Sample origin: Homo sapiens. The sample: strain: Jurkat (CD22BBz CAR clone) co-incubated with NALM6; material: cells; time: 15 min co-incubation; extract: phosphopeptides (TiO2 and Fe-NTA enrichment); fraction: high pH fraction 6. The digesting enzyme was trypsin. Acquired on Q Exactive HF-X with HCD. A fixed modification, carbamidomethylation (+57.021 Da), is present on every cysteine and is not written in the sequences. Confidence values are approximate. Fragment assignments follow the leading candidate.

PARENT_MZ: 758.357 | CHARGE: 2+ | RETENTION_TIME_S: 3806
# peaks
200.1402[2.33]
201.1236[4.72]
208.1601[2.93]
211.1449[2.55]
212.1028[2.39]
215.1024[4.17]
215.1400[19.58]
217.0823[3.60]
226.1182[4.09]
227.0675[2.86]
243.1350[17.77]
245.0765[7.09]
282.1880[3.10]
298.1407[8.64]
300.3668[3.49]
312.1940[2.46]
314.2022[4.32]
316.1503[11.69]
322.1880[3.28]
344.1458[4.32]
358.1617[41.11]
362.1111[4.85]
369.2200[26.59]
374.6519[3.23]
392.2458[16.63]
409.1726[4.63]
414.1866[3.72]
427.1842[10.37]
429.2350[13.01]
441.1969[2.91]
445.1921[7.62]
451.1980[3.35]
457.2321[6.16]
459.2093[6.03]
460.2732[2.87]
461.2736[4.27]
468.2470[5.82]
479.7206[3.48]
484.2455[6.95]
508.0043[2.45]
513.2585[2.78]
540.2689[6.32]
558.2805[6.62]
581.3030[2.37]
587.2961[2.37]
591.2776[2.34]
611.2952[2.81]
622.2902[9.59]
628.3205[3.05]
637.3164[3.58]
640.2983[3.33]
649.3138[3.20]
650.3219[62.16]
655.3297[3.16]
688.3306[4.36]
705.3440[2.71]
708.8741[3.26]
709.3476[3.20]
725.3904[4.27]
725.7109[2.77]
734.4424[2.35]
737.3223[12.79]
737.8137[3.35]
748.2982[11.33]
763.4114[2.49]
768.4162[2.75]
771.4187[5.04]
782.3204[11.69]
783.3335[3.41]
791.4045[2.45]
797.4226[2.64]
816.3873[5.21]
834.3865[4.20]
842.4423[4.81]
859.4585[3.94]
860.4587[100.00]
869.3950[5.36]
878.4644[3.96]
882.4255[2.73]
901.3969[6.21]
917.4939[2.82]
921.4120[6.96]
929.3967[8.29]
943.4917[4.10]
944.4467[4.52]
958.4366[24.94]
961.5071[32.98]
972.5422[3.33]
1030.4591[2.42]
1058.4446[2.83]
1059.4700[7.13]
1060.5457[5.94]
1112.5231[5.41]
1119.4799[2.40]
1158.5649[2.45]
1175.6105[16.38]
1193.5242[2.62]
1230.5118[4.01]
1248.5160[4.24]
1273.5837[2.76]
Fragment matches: internal-VT 201.1236; internal-PI 211.1449; internal-DV 215.1024; a2 215.1400; internal-ED-CO 217.0823; internal-ED-H2O 227.0675; b2 243.1350; internal-ED 245.0765; y2 282.1880; internal-DVT-H2O 298.1407; internal-TPI 312.1940; internal-DVT 316.1503; internal-EDV 344.1458; b3 358.1617; y3 369.2200; y6++ 374.6519; a4 429.2350; internal-EDVT 445.1921; b4 457.2321; y8++ 479.7206; y4 484.2455; b5-H2O 540.2689; b5 558.2805; b6-H2O 637.3164; y6-H3PO4 650.3219; b6 655.3297; y6 748.2982; y7-H3PO4 763.4114; b7 768.4162; y8-H3PO4 860.4587; y8 958.4366; y9-H3PO4 961.5071; y9 1059.4700; y10 1158.5649; y11-H3PO4 1175.6105; y11 1273.5837
Candidate sequences:
- IEDVTPIPS[Phospho]DSTR[Label:13C(6)] - 99%
Mods: phosphorylation on S9 and a heavy SILAC label on R13; Elemental formula: C54[13C]6H101N16O27P; Explained intensity: 63%; Bonds covered: 9 of 12; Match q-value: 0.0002; Protein: Small ribosomal subunit protein uS11 (RPS14, P62263); Residues: 129-141; Species: Homo sapiens; Measured neutral mass: 1514.699 Da